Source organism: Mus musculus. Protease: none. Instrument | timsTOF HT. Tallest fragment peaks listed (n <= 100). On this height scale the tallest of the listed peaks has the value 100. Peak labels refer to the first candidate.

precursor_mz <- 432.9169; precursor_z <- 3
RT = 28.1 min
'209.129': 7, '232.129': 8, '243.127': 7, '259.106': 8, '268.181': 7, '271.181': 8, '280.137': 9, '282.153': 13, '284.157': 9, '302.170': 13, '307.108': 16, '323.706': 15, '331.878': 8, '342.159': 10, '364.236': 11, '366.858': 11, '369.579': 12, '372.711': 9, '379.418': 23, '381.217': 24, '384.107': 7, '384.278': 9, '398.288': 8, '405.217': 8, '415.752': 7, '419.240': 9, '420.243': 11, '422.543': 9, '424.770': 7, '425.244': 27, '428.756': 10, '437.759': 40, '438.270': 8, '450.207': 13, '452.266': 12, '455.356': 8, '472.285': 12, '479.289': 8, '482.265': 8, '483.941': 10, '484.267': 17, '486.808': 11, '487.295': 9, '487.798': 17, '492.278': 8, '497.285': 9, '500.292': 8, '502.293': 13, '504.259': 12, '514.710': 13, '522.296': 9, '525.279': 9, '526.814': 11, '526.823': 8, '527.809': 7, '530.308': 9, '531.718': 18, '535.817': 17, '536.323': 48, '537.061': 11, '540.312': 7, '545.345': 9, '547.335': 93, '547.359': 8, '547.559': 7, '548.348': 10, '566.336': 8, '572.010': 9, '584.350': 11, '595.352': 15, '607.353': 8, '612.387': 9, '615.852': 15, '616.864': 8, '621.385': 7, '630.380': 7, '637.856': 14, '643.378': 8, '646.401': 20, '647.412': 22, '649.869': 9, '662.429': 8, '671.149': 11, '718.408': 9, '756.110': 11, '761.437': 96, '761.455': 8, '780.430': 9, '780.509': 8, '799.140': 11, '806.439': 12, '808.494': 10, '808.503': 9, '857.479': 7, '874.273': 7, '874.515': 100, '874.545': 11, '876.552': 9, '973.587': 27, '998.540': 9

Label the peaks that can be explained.
323.706 is y5++; 372.711 is y6-NH3++; 381.217 is y6++; 405.217 is b4-H2O+; 419.240 is y3+; 428.756 is y7-H2O++; 437.759 is y7++; 487.295 is y8++; 522.296 is int PPVLD; 526.814 is y9-H2O++; 530.308 is y4-NH3+; 535.817 is y9++; 547.335 is y4+; 566.336 is b10++; 584.350 is y10++; 646.401 is y5+; 761.437 is y6+; 857.479 is y7-NH3+; 874.515 is y7+; 973.587 is y8+

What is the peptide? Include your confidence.
EPPVLDVKRPF (very strong, 99%)

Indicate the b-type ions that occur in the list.
b10.

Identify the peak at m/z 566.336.
The ion observed at m/z 566.336 is b10++. It represents the first 10 residues (EPPVLDVKRP), charge 2+.

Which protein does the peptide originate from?
Cytochrome b-c1 complex subunit Rieske, mitochondrial (Uqcrfs1, Q9CR68), residues 39 to 49.

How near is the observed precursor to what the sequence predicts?
Calculation gives m/z 432.9152, hence an error of +3.9 ppm.